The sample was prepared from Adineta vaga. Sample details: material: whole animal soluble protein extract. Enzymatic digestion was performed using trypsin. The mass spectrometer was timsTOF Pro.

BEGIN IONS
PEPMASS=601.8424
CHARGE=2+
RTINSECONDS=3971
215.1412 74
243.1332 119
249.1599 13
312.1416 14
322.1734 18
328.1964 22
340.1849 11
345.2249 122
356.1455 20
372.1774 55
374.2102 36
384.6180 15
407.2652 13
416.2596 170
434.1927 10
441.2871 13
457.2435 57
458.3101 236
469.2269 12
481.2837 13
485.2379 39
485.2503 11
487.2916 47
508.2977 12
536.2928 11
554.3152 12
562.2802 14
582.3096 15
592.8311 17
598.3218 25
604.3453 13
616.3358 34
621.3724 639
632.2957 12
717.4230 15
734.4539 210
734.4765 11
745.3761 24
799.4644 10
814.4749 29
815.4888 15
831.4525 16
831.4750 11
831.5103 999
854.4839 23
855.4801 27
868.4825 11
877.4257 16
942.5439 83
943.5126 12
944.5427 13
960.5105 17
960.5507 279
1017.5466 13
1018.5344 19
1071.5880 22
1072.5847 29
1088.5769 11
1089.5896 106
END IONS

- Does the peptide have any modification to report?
  No, there is none to report.

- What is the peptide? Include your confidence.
  LEEPIYLLGR
Confidence: high

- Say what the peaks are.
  {"y7": 831.5103, "y5": 621.3724, "y8": 960.5507, "y4": 458.3101, "y6": 734.4539, "y7^2": 416.2596, "y3": 345.2249, "b2": 243.1332, "y9": 1089.5896, "y8-H2O": 942.5439, "a2": 215.1412, "b3": 372.1774, "int PIYL": 487.2916, "int PIY": 374.2102, "y9-H2O iso1": 1072.5847, "y7-NH3": 814.4749, "b6": 745.3761, "y9-H2O": 1071.5880, "y3-NH3": 328.1964, "int EEP": 356.1455, "int EPI-H2O": 322.1734, "prec-H2O^2": 592.8311, "b5": 582.3096, "y6-NH3": 717.4230, "y4-NH3": 441.2871, "y5-NH3": 604.3453, "b4": 469.2269, "a5": 554.3152, "y8-NH3": 943.5126, "int EPI": 340.1849, "y9-H2O^2": 536.2928}

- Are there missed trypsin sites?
  None.

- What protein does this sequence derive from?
  Small ribosomal subunit protein uS9 (EDS130_LOCUS1098, A0A813N2K2, Adineta ricciae), residues 50 to 59 (shared; other genes: 5).

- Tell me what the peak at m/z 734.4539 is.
  The annotation at m/z 734.4539 is y6, which stands for the last 6 residues (IYLLGR), charge 1+.